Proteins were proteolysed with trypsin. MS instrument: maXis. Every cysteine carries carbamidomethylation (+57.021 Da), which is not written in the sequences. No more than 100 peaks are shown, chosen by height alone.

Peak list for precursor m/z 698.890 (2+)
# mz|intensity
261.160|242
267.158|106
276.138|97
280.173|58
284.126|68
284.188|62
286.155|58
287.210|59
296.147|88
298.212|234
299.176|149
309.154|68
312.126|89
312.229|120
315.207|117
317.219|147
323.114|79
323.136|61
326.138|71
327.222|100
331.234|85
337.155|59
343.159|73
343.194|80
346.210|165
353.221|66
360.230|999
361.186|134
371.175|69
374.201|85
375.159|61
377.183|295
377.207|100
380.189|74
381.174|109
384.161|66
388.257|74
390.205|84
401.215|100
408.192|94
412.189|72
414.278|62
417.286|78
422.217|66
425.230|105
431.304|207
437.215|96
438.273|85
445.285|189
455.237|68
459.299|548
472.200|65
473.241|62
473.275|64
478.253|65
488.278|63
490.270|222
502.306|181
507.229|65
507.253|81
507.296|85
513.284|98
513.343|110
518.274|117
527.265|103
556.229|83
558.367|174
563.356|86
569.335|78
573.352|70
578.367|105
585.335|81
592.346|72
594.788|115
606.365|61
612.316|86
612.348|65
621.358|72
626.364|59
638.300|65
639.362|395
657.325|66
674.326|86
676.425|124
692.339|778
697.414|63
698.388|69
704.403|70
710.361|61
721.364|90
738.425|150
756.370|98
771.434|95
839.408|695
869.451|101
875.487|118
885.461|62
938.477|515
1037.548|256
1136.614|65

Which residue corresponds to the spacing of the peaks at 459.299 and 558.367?
The residue matching the gap of 99.068 is valine (V), residue mass 99.068.

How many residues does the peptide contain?
A total of 12 residues.

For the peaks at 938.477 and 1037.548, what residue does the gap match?
The gap amounts to 99.071; the matching residue is valine (V) at residue mass 99.068.

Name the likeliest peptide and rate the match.
LFVVVFPSFGER - confident

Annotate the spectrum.
261.160: b2
286.155: y2-H2O
298.212: int(VVV)
360.230: b3
361.186: y3
431.304: a4
445.285: int(FVVV)
459.299: b4
558.367: b5
674.326: y6-H2O
692.339: y6
839.408: y7
938.477: y8
1037.548: y9
1136.614: y10

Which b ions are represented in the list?
b2, b3, b4 and b5.